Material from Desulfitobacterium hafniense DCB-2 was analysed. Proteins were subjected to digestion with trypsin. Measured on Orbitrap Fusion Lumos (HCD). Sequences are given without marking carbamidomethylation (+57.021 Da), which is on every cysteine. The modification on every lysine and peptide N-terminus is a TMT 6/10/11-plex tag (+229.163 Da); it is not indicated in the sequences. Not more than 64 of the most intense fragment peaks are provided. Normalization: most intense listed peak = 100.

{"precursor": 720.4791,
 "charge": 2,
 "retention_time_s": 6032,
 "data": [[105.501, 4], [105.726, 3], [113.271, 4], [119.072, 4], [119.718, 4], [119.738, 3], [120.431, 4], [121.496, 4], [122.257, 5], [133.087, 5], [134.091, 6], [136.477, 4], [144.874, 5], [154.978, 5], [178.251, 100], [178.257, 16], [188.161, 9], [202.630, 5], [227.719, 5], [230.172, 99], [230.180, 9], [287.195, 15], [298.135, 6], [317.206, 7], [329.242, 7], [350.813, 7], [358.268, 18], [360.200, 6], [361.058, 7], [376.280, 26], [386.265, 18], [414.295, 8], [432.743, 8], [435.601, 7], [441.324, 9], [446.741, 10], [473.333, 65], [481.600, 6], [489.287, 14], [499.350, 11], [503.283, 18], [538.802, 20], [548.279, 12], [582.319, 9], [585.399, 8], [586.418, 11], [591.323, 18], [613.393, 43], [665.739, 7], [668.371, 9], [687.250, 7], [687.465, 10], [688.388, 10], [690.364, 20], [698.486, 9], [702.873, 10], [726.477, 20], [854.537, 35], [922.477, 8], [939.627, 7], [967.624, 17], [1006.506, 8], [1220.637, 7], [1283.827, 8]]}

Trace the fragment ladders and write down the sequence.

Since the precursor at m/z 720.4791 has charge 2+, its neutral mass is 1438.944 Da.

y ions in order from the C-terminus, measured from water plus a proton (19.018):
y1 376.280: +357.262 = K(+229.16)
y2 473.333: +97.053 = P
y3 586.418: +113.085 = L/I
Taking the last y ion from MH+ leaves 853.53 = a gap of unknown composition

Reading from the N-terminal end, the b series starts at a proton (1.007):
b1 287.195: +286.188 = G with the terminal +229.16
b2 386.265: +99.070 = V
b3 499.350: +113.085 = L/I
b4 613.393: +114.043 = N
b5 726.477: +113.084 = L/I
b6 854.537: +128.060 = Q
b7 967.624: +113.087 = L/I
Delta (MH+ - H2O - last b): 454.32 = a gap (could be K(+229.16) + P, in either order)

Matched peptide: GVLNLQLPK. Calculated mass: 1438.928 Da. These steps cannot tell L from I.

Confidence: 0.99
Fragment matches: [(376.280, "y1"), (473.333, "y2"), (586.418, "y3"), (287.195, "b1"), (386.265, "b2"), (499.350, "b3"), (613.393, "b4"), (726.477, "b5"), (854.537, "b6"), (967.624, "b7"), (358.268, "a2"), (585.399, "a4"), (698.486, "a5"), (939.627, "a7"), (230.172, "intact tag")]